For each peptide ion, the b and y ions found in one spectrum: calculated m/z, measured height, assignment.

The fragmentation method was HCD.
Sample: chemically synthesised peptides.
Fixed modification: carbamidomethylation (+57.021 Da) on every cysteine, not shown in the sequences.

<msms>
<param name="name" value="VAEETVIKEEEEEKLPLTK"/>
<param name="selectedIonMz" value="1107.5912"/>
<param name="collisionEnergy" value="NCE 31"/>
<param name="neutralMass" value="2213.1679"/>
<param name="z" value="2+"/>
<mz_array>147.113 171.113 248.160 300.155 361.245 429.198 458.297 500.271 530.246 571.381 629.314 699.476 736.896 742.398 758.357 793.438 828.519 842.972 878.946 893.496 927.473 957.562 958.017 984.015 999.536 1022.538 1034.538 1058.057 1086.604 1128.578 1215.647 1257.621 1344.689 1386.663 1472.784 1515.706 1585.868 1643.801 1684.937 1756.885 1785.984</mz_array>
<intensity_array>2 7 19 8 4 6 100 2 16 13 21 6 3 7 5 5 4 4 6 6 4 5 4 3 8 4 3 3 6 14 7 4 16 4 18 5 13 7 4 16 2</intensity_array>
<ion>"y(1)" "b(2)" "y(2)" "b(3)" "y(3)" "b(4)" "y(4)" "b(9)²⁺" "b(5)" "y(5)" "b(6)" "y(6)" "y(12)²⁺" "b(7)" "b(13)²⁺" "y(13)²⁺" "y(7)" "y(14)²⁺" "b(15)²⁺" "y(15)²⁺" "b(16)²⁺" "y(8)" "y(16)²⁺" "b(17)²⁺" "b(9)" "y(17)²⁺" "b(18)²⁺" "y(18)²⁺" "y(9)" "b(10)" "y(10)" "b(11)" "y(11)" "b(12)" "y(12)" "b(13)" "y(13)" "b(14)" "y(14)" "b(15)" "y(15)"</ion>
</msms>

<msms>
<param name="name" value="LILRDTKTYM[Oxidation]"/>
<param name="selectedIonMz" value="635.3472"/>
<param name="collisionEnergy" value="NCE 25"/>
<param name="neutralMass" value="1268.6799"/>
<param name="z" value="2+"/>
<mz_array>166.053 227.175 329.117 340.259 420.769 430.164 465.721 471.293 496.361 522.263 552.824 558.259 578.805 611.388 659.307 712.435 774.334 840.530 930.435 941.578 1043.519 1104.641</mz_array>
<intensity_array>100 21 83 3 4 29 3 19 8 16 71 6 9 40 25 8 4 53 3 31 10 25</intensity_array>
<ion>"y(1)" "b(2)" "y(2)" "b(3)" "b(7)²⁺" "y(3)" "y(7)²⁺" "b(8)²⁺" "b(4)" "y(8)²⁺" "b(9)²⁺" "y(4)" "y(9)²⁺" "b(5)" "y(5)" "b(6)" "y(6)" "b(7)" "y(7)" "b(8)" "y(8)" "b(9)"</ion>
</msms>

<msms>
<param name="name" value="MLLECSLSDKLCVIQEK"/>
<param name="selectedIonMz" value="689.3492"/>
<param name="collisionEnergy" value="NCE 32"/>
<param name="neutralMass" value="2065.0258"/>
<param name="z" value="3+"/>
<mz_array>147.113 245.132 276.155 358.216 404.214 487.258 517.298 566.805 610.321 616.366 666.863 710.379 776.397 790.395 854.916 889.481 911.458 934.437 968.000 1017.576 1132.603 1219.635 1332.719 1419.751</mz_array>
<intensity_array>51 100 25 14 31 5 27 4 22 15 10 22 32 66 48 25 77 5 16 13 14 26 7 6</intensity_array>
<ion>"y(1)" "b(2)" "y(2)" "b(3)" "y(3)" "b(4)" "y(4)" "y(9)²⁺" "y(10)²⁺" "y(5)" "y(11)²⁺" "y(12)²⁺" "y(6)" "y(13)²⁺" "y(14)²⁺" "y(7)" "y(15)²⁺" "b(8)" "y(16)²⁺" "y(8)" "y(9)" "y(10)" "y(11)" "y(12)"</ion>
</msms>

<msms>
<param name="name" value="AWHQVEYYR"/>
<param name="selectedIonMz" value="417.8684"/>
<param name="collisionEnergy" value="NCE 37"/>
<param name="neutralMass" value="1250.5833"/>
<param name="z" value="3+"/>
<mz_array>175.119 251.126 258.124 262.124 338.182 395.183 497.741 501.246 523.241 622.310 630.288 729.357 857.415 994.474</mz_array>
<intensity_array>100 3 4 1 60 47 10 93 19 4 39 22 25 3</intensity_array>
<ion>"y(1)" "y(3)²⁺" "b(2)" "b(4)²⁺" "y(2)" "b(3)" "y(7)²⁺" "y(3)" "b(4)" "b(5)" "y(4)" "y(5)" "y(6)" "y(7)"</ion>
</msms>

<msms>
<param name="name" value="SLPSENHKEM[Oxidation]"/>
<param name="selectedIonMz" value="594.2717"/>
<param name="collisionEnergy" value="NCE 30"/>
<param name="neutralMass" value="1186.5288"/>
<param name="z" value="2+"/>
<mz_array>166.053 201.123 423.191 445.687 494.214 550.756 560.250 674.293 803.335 890.367 987.420</mz_array>
<intensity_array>3 5 2 3 100 2 2 4 3 4 18</intensity_array>
<ion>"y(1)" "b(2)" "y(3)" "y(7)²⁺" "y(8)²⁺" "y(9)²⁺" "y(4)" "y(5)" "y(6)" "y(7)" "y(8)"</ion>
</msms>

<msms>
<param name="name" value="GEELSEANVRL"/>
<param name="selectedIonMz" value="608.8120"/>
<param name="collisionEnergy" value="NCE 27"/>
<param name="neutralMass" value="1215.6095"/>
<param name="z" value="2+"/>
<mz_array>187.071 288.203 316.114 387.271 394.717 429.198 451.259 501.314 515.780 516.230 543.265 572.352 645.273 701.394 788.426 901.510 1030.553</mz_array>
<intensity_array>39 10 43 5 2 8 2 14 2 4 1 30 2 29 100 33 15</intensity_array>
<ion>"b(2)" "y(2)" "b(3)" "y(3)" "y(7)²⁺" "b(4)" "y(8)²⁺" "y(4)" "y(9)²⁺" "b(5)" "b(10)²⁺" "y(5)" "b(6)" "y(6)" "y(7)" "y(8)" "y(9)"</ion>
</msms>

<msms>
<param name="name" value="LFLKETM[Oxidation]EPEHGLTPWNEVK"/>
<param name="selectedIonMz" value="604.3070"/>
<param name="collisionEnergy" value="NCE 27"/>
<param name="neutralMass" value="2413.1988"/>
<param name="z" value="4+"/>
<mz_array>147.113 246.181 261.160 374.244 375.224 386.703 437.227 476.899 489.267 514.594 548.276 590.809 675.346 680.995 686.334 703.857 714.845 718.689 767.712 768.378 771.387 772.399 821.911 841.896 873.446 879.464 892.420 956.941 963.477 986.531 1008.507 1020.988 1043.552</mz_array>
<intensity_array>3 9 25 2 2 33 2 2 10 1 3 6 10 16 2 11 6 100 60 68 12 36 18 2 6 1 6 18 2 1 1 6 6</intensity_array>
<ion>"y(1)" "y(2)" "b(2)" "b(3)" "y(3)" "y(6)²⁺" "y(7)²⁺" "b(12)³⁺" "y(4)" "b(13)³⁺" "b(14)³⁺" "y(10)²⁺" "y(5)" "y(17)³⁺" "b(11)²⁺" "y(12)²⁺" "b(12)²⁺" "y(18)³⁺" "y(19)³⁺" "y(13)²⁺" "b(13)²⁺" "y(6)" "b(14)²⁺" "y(14)²⁺" "y(7)" "b(7)" "y(15)²⁺" "y(16)²⁺" "b(16)²⁺" "y(8)" "b(8)" "y(17)²⁺" "y(9)"</ion>
</msms>